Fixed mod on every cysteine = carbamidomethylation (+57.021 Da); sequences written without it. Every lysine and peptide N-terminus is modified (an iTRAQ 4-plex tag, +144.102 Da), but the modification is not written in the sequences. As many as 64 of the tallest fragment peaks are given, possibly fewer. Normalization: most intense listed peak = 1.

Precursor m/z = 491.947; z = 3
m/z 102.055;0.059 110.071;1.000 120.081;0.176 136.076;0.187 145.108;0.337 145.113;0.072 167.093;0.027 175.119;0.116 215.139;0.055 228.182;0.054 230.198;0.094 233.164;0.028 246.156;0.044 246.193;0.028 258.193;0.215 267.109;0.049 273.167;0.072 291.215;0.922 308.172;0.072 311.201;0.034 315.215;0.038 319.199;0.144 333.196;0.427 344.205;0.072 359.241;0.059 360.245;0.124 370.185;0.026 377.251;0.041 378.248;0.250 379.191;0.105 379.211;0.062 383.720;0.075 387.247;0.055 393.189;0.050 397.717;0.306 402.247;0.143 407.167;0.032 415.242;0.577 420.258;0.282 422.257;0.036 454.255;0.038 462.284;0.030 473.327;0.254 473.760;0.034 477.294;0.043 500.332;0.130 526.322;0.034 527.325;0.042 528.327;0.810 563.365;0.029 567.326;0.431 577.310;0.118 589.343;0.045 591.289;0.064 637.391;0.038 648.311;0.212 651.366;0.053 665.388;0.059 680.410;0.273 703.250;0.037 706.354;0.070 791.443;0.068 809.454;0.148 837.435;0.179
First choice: QAALHELFEK
Confidence: 0.99
Matched intensity: 66%
Backbone bonds with an ion: 9 of 9
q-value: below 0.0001
Protein match: Cilia- and flagella-associated protein 141 (Cfap141, Q9D9D9)
Location: 71-80
Taxon: Mus musculus
Labelled peaks:
  110.071 imm H
  291.215 y1
  528.327 b4
  415.242 b3
  567.326 y3
  333.196 b5 2+
  145.108 intact tag
  397.717 b6 2+
  420.258 y2
  680.410 y4
  120.081 imm F
  809.454 y5
  402.247 y2-H2O
  500.332 a4
  344.205 b2
  273.167 b1
  791.443 y5-H2O
  102.055 imm E
  665.388 b5
  387.247 a3
  267.109 int(HE)
  637.391 a5
  454.255 b7 2+
  473.760 y6 2+

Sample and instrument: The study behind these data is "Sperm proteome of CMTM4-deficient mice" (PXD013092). Species of origin: Mus musculus. Experimental condition: material: sperm; itraq mix: Cmtm4 knockout and wild type. Digested with trypsin. The instrument in this experiment was Q Exactive.